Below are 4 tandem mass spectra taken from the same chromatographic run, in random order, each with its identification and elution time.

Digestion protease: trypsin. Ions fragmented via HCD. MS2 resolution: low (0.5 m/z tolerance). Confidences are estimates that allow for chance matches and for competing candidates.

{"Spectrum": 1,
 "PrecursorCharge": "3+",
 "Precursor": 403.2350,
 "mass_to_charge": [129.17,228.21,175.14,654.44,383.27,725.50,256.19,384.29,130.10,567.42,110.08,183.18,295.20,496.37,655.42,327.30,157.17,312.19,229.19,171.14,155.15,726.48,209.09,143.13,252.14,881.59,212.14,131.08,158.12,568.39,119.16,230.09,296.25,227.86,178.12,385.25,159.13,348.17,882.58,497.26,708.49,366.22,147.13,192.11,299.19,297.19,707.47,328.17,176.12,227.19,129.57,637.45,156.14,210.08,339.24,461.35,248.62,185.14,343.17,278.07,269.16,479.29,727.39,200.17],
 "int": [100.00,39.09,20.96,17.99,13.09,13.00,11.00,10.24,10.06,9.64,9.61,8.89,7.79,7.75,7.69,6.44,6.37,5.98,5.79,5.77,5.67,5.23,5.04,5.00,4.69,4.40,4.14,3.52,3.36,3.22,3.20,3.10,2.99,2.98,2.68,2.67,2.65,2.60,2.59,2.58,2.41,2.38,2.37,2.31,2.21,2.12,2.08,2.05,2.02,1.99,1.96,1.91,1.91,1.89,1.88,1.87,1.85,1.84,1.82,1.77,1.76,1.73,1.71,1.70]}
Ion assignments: 175.14 -> y1 | 312.19 -> y2 | 383.27 -> y3 | 496.37 -> y4 | 567.42 -> y5 | 654.44 -> y6 | 725.50 -> y7 | 881.59 -> y9 | 256.19 -> b2 | 327.30 -> b3 | 295.20 -> y2-NH3 | 707.47 -> y7-H2O | 129.17 -> a1 | 228.21 -> a2 | 299.19 -> a3 | 110.08 -> immonium H | 497.26 -> y4 isotope | 568.39 -> y5 isotope | 655.42 -> y6 isotope | 726.48 -> y7 isotope | 882.58 -> y9 isotope
Candidate peptides:
- [Carbamidomethyl]-VVAGVASALAHR (confidence 85%)
Recorded at 45.2 min

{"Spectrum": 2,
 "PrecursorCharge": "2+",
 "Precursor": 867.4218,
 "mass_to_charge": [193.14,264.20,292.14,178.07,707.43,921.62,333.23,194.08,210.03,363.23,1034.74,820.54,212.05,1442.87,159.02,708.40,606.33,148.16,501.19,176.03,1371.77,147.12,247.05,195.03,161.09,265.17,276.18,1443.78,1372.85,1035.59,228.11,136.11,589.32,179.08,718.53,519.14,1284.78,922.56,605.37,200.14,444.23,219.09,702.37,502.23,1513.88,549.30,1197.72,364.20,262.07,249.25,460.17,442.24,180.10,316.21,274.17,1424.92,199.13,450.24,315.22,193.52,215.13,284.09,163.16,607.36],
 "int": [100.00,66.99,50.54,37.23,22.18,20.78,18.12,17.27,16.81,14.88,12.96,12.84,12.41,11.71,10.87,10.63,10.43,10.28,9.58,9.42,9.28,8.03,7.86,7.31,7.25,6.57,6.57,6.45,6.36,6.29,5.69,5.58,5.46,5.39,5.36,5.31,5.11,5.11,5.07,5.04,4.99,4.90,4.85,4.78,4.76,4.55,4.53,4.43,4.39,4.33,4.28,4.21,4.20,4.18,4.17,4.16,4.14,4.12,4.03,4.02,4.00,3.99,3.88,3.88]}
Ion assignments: 147.12 -> y1 | 333.23 -> y2 | 549.30 -> y4 | 606.33 -> y5 | 707.43 -> y6 | 820.54 -> y7 | 921.62 -> y8 | 1034.74 -> y9 | 1197.72 -> y10 | 1284.78 -> y11 | 1371.77 -> y12 | 1442.87 -> y13 | 1513.88 -> y14 | 292.14 -> b2 | 363.23 -> b3 | 450.24 -> b4 | 315.22 -> y2-H2O | 316.21 -> y2-NH3 | 444.23 -> y3-H2O | 589.32 -> y5-NH3 | 1424.92 -> y13-H2O | 274.17 -> b2-H2O | 193.14 -> a1 | 264.20 -> a2 | 136.11 -> immonium Y | 159.02 -> immonium W | 364.20 -> b3 isotope | 607.36 -> y5 isotope | 708.40 -> y6 isotope | 922.56 -> y8 isotope | 1035.59 -> y9 isotope | 1372.85 -> y12 isotope | 1443.78 -> y13 isotope
Candidate peptides:
- [Carbamidomethyl]-YAASSYLTLTGSEWK (confidence 85%)
Recorded at 73.0 min

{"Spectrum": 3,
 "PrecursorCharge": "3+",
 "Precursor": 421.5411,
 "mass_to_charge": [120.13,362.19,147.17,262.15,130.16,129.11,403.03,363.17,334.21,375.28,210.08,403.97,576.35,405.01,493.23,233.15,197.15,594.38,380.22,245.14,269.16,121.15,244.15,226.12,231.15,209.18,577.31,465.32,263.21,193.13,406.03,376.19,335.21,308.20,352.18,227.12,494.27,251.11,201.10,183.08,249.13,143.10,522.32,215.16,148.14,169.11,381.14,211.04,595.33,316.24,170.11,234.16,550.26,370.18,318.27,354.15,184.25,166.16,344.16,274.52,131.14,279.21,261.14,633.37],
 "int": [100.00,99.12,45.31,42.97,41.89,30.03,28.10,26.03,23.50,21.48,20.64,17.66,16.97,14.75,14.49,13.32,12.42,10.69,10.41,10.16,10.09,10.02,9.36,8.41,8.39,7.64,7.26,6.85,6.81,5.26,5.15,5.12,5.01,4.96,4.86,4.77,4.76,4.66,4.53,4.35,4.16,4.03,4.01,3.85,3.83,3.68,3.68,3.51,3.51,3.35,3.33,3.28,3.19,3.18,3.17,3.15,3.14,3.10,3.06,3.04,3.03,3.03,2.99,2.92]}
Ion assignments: 147.17 -> y1 | 262.15 -> y2 | 375.28 -> y3 | 522.32 -> y4 | 380.22 -> b3 | 129.11 -> y1-H2O | 130.16 -> y1-NH3 | 244.15 -> y2-H2O | 245.14 -> y2-NH3 | 493.23 -> b4-H2O | 594.38 -> b5-H2O | 215.16 -> a2 | 352.18 -> a3 | 362.19 -> b3-H2O or b6-H2O++ | 120.13 -> immonium F | 376.19 -> y3 isotope | 381.14 -> b3 isotope | 494.27 -> b4-H2O isotope | 595.33 -> b5-H2O isotope
Candidate peptides:
- EIHMTEFLDK (confidence 99%)
Recorded at 57.0 min

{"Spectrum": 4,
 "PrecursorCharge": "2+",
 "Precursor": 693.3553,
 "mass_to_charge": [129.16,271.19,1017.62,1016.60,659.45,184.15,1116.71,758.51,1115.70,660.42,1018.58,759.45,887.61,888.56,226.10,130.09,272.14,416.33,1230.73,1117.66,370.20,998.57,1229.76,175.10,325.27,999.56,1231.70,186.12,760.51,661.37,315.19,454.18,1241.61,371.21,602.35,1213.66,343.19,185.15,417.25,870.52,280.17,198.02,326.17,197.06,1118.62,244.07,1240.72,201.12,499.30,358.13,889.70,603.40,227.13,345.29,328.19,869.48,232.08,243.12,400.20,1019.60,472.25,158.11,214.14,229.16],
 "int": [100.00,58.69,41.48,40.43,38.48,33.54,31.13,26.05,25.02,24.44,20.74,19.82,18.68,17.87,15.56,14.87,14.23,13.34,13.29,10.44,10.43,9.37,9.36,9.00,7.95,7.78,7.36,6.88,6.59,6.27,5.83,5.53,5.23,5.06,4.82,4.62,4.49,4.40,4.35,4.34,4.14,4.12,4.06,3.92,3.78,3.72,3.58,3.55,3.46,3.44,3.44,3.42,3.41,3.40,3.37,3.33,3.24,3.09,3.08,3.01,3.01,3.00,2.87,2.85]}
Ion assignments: 175.10 -> y1 | 232.08 -> y2 | 345.29 -> y3 | 416.33 -> y4 | 602.35 -> y6 | 659.45 -> y7 | 758.51 -> y8 | 887.61 -> y9 | 1016.60 -> y10 | 1115.70 -> y11 | 1229.76 -> y12 | 271.19 -> b2 | 370.20 -> b3 | 499.30 -> b4 | 158.11 -> y1-NH3 | 214.14 -> y2-H2O | 328.19 -> y3-NH3 | 869.48 -> y9-H2O | 870.52 -> y9-NH3 | 998.57 -> y10-H2O | 129.16 -> a1 | 417.25 -> y4 isotope
Candidate peptides:
- [Carbamidomethyl]-VNVEEVGGEALGR (confidence 90%)
Recorded at 51.7 min